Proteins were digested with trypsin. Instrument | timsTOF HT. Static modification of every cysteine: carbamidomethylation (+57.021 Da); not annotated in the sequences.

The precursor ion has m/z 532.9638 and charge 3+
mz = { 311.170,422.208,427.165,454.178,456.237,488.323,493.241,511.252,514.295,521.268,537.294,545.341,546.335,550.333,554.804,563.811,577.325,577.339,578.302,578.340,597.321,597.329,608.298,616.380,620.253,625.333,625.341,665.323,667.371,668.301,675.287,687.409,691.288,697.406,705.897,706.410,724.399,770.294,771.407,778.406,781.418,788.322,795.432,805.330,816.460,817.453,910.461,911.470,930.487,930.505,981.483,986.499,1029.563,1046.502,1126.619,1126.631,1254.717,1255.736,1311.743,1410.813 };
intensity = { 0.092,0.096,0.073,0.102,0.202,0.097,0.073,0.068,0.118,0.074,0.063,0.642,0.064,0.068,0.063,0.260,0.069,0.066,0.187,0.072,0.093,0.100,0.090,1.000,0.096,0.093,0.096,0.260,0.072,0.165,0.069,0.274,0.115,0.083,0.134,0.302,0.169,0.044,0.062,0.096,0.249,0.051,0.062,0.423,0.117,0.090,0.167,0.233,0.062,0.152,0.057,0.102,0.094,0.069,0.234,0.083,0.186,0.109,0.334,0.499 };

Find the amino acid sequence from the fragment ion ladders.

Precursor: m/z 532.9638; charge: 3+; neutral mass: 1595.870 Da.

For the y series, read from the C-terminus and start from water plus a proton (19.018):
y(n) 488.323: +469.305 = a gap of unknown composition
y(n) 545.341: +57.018 = G
y(n) 616.380: +71.039 = A
y(n) 687.409: +71.029 = A
y(n) 816.460: +129.051 = E
y(n) 930.505: +114.045 = N
y(n) 1029.563: +99.058 = V
y(n) 1126.619: +97.056 = P
y(n) 1254.717: +128.098 = K
y(n) 1311.743: +57.026 = G
y(n) 1410.813: +99.070 = V
The last y ion falls 186.06 short of MH+, which corresponds to possibly W, or A + D, or E + G (order not shown)

For the b series, read from the N-terminus and start from a proton (1.007):
b(n) 667.371: +666.364 = a gap of unknown composition
b(n) 781.418: +114.047 = N
b(n) 910.461: +129.043 = E
b(n) 981.483: +71.022 = A

What the steps support is [186.06 Da]VGKPVNEAAG[469.305 Da]; they leave the rest open.

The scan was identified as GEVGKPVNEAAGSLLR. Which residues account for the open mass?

- GE: calculated 186.064, observed 186.06
- SLLR: calculated 469.301, observed 469.305
Peptide mass: 1595.863 Da (calculated).

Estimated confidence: 0.99
Peaks accounted for: 488.323 -> y4, 545.341 -> y5, 616.380 -> y6, 687.409 -> y7, 816.460 -> y8, 930.505 -> y9, 1029.563 -> y10, 1126.619 -> y11, 563.811 -> y11²⁺, 1254.717 -> y12, 1311.743 -> y13, 1410.813 -> y14, 705.897 -> y14²⁺, 667.371 -> b7, 781.418 -> b8, 910.461 -> b9, 981.483 -> b10, 554.804 -> y11-H2O²⁺, 697.406 -> y14-NH3²⁺, 311.170 -> internal PVN, 511.252 -> internal PVNEA